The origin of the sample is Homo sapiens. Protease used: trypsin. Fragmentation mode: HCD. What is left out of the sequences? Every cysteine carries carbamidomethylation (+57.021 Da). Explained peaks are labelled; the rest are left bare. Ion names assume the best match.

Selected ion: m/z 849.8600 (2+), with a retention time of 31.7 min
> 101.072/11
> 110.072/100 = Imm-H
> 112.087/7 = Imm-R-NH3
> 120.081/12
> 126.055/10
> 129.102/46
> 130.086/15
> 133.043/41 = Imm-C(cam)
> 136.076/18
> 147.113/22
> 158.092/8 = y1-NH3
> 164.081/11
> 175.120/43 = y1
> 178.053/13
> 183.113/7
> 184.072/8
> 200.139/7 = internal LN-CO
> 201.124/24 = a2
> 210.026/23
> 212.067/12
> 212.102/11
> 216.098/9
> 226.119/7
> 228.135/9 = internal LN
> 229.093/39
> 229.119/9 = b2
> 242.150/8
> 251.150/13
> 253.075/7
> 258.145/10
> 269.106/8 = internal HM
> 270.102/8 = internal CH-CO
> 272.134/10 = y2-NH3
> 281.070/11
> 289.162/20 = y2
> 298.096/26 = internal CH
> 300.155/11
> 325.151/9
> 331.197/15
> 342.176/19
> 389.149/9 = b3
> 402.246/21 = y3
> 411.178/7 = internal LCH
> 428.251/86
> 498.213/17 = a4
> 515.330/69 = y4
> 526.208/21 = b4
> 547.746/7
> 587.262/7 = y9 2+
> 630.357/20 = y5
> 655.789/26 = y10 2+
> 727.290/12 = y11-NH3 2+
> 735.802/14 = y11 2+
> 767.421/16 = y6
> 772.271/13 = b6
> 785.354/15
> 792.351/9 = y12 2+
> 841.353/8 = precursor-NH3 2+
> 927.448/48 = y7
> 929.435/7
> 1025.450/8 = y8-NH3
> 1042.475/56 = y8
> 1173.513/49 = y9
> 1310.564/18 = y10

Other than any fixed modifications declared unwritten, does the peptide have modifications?
Yes, the peptide is modified: deamidation on N1.

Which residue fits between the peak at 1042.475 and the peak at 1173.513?
The residue matching the gap of 131.038 is methionine (M), residue mass 131.040.

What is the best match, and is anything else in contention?
  N[+0.9840]LCHMDCHDLLNR: 0.99

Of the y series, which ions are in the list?
y1, y2, y3, y4, y5, y6, y7, y8, y9, y10, y11 and y12.